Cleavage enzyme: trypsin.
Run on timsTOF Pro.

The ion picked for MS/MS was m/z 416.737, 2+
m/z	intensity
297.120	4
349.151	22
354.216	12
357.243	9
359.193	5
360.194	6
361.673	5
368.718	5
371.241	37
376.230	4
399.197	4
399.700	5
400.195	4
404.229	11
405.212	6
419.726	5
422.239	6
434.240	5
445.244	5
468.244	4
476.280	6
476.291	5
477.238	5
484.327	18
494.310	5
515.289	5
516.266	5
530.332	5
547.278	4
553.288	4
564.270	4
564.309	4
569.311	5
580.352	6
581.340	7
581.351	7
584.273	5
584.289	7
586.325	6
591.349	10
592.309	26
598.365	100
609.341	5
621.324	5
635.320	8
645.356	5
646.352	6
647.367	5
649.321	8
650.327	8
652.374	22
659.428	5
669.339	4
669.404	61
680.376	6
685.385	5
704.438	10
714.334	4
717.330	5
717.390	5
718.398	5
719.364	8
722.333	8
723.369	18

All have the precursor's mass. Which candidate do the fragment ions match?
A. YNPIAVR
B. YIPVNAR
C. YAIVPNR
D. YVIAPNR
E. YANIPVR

YANIPVR, choice E.

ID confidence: 0.99
Peak labels: [(349.151, "b3"), (354.216, "y3-NH3"), (371.241, "y3"), (484.327, "y4"), (581.340, "y5-NH3"), (598.365, "y5"), (652.374, "y6-NH3"), (669.404, "y6")]